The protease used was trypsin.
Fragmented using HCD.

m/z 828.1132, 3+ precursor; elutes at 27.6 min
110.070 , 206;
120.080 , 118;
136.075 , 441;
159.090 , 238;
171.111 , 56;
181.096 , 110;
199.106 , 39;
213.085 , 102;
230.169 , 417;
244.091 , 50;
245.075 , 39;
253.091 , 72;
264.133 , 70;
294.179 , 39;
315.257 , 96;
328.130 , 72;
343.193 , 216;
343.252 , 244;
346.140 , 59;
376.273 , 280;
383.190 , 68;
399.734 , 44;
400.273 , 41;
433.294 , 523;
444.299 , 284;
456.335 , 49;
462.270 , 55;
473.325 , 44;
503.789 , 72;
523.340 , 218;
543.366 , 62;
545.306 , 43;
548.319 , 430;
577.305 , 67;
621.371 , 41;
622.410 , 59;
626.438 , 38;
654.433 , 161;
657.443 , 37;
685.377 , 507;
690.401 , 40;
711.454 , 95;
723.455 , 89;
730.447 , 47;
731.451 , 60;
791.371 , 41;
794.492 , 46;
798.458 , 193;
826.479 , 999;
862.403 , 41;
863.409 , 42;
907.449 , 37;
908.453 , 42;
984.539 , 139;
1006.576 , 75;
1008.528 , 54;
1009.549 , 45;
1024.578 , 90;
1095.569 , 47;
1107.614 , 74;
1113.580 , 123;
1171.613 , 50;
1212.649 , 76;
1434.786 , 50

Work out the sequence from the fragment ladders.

The precursor appears at m/z 828.1132 with charge 3+; its neutral mass is 2481.318 Da.

The y ladder begins at 19.018 (water plus a proton) and is read from the C-terminus:
y1 376.273: +357.255 = K(+229.16)
y2 433.294: +57.021 = G
y3 548.319: +115.025 = D
y4 685.377: +137.058 = H
y5 798.458: +113.081 = L/I
y6 984.539: +186.081 = W
y7 1113.580: +129.041 = E
y8 1212.649: +99.069 = V
Final y -> MH+: 1269.68 = residues left unassigned

b ladder from the N-terminus, baseline proton = 1.007:
b1 343.252: +342.245 = L/I with the terminal +229.16
b2 444.299: +101.047 = T
b4 654.433: +210.134 = a gap that fits L/I + P (order open)
b5 711.454: +57.021 = G
b6 826.479: +115.025 = D
b8 1024.578: +198.099 = a gap that fits P + T (order open)
b9 1171.613: +147.035 = M(+15.99)

b 1171.613 plus y 1212.649 differs from the neutral mass plus two protons by 99.07 = V

Result: (tmt)-LT<gap 210.134>GD<gap 198.099>M(ox)VVEWLHDGK(tmt), incomplete where a mass is shown. Mass does not tell L from I, so L stands for either.

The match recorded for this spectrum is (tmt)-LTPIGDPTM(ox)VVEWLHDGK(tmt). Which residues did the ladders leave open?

- PI: calculated 210.137, observed 210.134
- PT: calculated 198.100, observed 198.099
Peptide mass: 2481.334 Da (calculated).

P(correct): 99%
Ions assigned:
mz,ion
376.273,y1 +K(tmt)
433.294,y2 +G
548.319,y3 +D
685.377,y4 +H
343.193,y4^2
798.458,y5 +L
399.734,y5^2
984.539,y6 +W
1113.580,y7 +E
1212.649,y8 +V
343.252,b1 +(tmt)-L
444.299,b2 +T
654.433,b4 +PI
711.454,b5 +G
826.479,b6 +D
1024.578,b8 +PT
1171.613,b9 +M(ox)
1095.569,y7-H2O
523.340,b3-H2O
1006.576,b8-H2O
1107.614,b9-CH4SO
1434.786,b12-CH4SO
315.257,a1
626.438,a4
171.111,internal IG
181.096,internal TP-H2O
199.106,internal TP
213.085,internal DP
253.091,internal HD
328.130,internal PTM(ox)-H2O
346.140,internal PTM(ox)
383.190,internal PIGD
110.070,immonium H
159.090,immonium W
230.169,cleaved tag